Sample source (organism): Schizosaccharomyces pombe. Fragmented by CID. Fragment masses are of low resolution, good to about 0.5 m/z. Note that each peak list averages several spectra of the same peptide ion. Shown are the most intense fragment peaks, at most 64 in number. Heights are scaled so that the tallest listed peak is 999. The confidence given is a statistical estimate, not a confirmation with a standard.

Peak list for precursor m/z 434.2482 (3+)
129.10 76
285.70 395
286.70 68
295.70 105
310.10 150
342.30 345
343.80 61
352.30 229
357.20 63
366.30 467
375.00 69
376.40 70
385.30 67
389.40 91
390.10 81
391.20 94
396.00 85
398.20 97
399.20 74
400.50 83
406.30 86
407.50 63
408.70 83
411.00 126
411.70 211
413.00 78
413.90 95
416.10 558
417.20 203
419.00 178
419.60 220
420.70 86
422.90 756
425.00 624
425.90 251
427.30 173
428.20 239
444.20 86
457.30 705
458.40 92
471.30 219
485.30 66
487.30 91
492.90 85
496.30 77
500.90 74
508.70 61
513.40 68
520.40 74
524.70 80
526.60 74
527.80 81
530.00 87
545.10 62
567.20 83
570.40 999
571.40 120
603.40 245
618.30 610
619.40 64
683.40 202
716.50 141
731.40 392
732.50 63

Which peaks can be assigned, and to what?
310.10	y2 +YK
457.30	y3 +F
570.40	y4 +L
285.70	y4(2+)
683.40	y5 +I
342.30	y5(2+)
416.10	y6(2+) +F
471.30	b5
618.30	b6 +F
731.40	b7 +I
366.30	b7(2+)
422.90	b8(2+) +L
496.30	b9(2+) +F
129.10	y1-H2O
357.20	b7-H2O(2+)
413.90	b8-H2O(2+)
458.40	y3 iso1
571.40	y4 iso1
619.40	b6 iso1
732.50	b7 iso1

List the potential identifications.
{"KPSSAFILFYK": 0.99}

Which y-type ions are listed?
y2, y3, y4, y5 and y6.

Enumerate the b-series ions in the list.
b5, b6, b7, b8 and b9.

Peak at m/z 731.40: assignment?
m/z 731.40 is labelled b7, which refers to the first 7 residues (KPSSAFI), charge 1+.

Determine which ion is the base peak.
The ion y4 accounts for m/z 570.40: the last 4 residues (LFYK), charge 1+.